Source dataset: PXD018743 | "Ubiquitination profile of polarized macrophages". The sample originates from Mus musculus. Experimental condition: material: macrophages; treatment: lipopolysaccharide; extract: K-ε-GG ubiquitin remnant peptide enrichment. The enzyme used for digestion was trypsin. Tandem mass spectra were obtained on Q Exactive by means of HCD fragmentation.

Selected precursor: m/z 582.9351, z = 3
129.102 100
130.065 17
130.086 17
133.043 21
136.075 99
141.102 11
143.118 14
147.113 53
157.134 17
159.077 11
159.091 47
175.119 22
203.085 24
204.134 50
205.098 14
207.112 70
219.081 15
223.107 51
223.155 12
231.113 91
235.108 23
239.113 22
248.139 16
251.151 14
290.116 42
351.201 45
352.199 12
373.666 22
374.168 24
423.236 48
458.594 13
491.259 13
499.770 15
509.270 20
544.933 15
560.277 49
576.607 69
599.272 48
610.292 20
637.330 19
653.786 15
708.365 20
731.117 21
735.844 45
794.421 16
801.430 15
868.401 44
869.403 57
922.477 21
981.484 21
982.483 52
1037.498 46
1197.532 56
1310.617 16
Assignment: FSMALC(+57.02)DQEK(+114.04)TFR (99%)
PTMs: carbamidomethylation on C6 and a diglycine remnant of ubiquitin on K10 | Formula: C74H115N21O24S2 | Intensity explained: 26% | Bonds covered: 8 of 12 | Precursor neutral mass: 1745.783 Da | Stretches of unproven order: F1-S2, M3-A4, E9-K10, T11-F12
Matched peaks: 175.119 (y_1), 423.236 (y_3), 794.421 (y_5), 922.477 (y_6), 1037.498 (y_7), 1197.532 (y_8), 599.272 (y_8^2+), 1310.617 (y_9), 235.108 (b_2), 653.786 (b_10-18^2+), 207.112 (a_2), 290.116 (SMA internal), 491.259 (K(+114.04)TF internal), 133.043 (imm C(cam))